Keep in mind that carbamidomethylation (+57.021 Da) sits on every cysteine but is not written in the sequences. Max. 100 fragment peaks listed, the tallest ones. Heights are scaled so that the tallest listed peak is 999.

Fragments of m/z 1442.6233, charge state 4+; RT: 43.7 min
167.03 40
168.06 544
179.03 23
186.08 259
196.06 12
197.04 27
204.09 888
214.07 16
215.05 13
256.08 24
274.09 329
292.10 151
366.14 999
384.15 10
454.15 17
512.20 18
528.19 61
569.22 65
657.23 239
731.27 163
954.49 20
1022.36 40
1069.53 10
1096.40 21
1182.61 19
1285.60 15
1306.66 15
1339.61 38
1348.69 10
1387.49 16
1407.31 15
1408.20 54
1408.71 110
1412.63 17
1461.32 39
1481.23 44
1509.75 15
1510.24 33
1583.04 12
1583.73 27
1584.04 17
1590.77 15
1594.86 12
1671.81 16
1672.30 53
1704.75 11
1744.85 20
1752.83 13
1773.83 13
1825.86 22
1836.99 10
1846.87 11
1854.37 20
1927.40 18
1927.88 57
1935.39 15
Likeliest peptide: no reliable match

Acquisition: The digesting enzyme was trypsin. The technique used to fragment the peptides was HCD.